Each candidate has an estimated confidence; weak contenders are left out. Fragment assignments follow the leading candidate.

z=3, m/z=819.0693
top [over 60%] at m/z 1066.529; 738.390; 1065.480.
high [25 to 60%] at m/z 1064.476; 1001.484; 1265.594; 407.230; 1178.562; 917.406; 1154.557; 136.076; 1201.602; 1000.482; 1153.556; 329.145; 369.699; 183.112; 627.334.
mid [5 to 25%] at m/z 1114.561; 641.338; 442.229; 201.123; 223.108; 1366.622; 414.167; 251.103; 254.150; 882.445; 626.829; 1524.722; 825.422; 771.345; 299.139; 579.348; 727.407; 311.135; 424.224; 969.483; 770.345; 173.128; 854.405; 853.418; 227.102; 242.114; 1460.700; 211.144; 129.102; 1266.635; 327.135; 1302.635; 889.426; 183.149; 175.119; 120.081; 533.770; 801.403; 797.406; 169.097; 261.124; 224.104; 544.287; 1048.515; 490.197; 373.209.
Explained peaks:
175.119 → y1
544.287 → y6
641.338 → y7
738.390 → y8
369.699 → y8²⁺
825.422 → y9
882.445 → y10
969.483 → y11
1066.529 → y12
533.770 → y12²⁺
1153.556 → y13
1266.635 → y14
251.103 → b2
414.167 → b3
1302.635 → b11
1048.515 → y12-H2O
223.108 → a2
224.104 → internal PSG-H2O
242.114 → internal PSG
329.145 → internal SPSG
490.197 → internal YYY
579.348 → internal PAPLLS
136.076 → immonium Y
1154.557 → y13 M+1
Best hit: SYYYYAPAPLLSPSGSPPPAGGSR
Confidence in the match: almost certain, 99%
Theoretical neutral mass: 2454.1856 Da; Error: +0.2 ppm; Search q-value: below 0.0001; Precursor neutral mass: 2454.186 Da; Residues the ladder does not order: S1-Y2, Y4-L10, P19-S23

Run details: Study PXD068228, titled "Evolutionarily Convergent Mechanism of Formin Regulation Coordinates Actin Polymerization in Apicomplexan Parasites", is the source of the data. In terms of species, the sample is from Toxoplasma gondii ME49. Experimental condition: strain: ME49; extract: in-gel tryptic digest. Cleaved with trypsin. The data come from Orbitrap Eclipse.